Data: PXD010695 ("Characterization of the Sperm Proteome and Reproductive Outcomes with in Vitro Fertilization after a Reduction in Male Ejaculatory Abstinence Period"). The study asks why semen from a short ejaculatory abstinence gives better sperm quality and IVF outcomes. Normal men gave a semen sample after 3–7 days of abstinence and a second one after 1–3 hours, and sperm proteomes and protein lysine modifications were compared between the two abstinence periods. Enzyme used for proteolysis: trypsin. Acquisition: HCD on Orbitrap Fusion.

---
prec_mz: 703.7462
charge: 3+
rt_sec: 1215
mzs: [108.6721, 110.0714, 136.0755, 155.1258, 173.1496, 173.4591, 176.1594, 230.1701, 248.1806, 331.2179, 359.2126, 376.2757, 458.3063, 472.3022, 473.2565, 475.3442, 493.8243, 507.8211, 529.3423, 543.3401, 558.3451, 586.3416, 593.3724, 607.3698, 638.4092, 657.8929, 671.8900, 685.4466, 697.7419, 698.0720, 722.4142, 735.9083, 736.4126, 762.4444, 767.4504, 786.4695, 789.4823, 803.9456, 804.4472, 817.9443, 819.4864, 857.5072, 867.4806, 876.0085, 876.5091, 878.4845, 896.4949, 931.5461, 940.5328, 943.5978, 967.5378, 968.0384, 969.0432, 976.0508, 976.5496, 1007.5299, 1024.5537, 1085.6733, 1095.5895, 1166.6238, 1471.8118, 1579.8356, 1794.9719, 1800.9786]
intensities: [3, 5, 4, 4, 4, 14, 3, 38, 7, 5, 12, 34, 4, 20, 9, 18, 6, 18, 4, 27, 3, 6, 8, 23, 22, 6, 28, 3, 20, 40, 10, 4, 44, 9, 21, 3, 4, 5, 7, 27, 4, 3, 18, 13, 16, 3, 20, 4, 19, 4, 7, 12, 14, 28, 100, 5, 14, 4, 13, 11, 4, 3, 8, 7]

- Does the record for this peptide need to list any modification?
  Yes. Modification list: a TMT 6/10/11-plex tag on the N-terminus, a TMT 6/10/11-plex tag on K4 and a TMT 6/10/11-plex tag on K12.

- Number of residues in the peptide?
  12 residues long.

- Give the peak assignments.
  376.2757 is y1, 475.3442 is y2, 638.4092 is y3, 767.4504 is y4, 896.4949 is y5, 1024.5537 is y6, 1095.5895 is y7, 1166.6238 is y8, 762.4444 is y9 2+, 876.0085 is y11 2+, 359.2126 is b1, 473.2565 is b2, 586.3416 is b3, 943.5978 is b4, 472.3022 is b4 2+, 507.8211 is b5 2+, 1085.6733 is b6, 543.3401 is b6 2+, 607.3698 is b7 2+, 671.8900 is b8 2+, 1471.8118 is b9, 736.4126 is b9 2+, 817.9443 is b10 2+, 867.4806 is b11 2+, 878.4845 is y5-H2O, 1007.5299 is y6-NH3, 331.2179 is a1, 558.3451 is a3, 697.7419 is parent-H2O 3+, 698.0720 is parent-NH3 3+, 136.0755 is immonium Y, 230.1701 is tag ion, 876.5091 is y11 2+ iso1

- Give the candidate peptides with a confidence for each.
  [TMT6plex]-ENLK[TMT6plex]AAQEEYVK[TMT6plex]
How sure: near certain

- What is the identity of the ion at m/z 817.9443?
  The signal at m/z 817.9443 is annotated b10 2+: the first 10 residues (ENLKAAQEEY), charge 2+.

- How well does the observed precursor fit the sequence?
  The m/z should be 703.7435 in theory, so the error is +3.9 ppm.

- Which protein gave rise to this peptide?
  Fructose-bisphosphate aldolase A (ALDOA, P04075), residues 319 to 330.

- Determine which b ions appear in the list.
  b1, b2, b3, b4, b5, b6, b7, b8, b9, b10 and b11.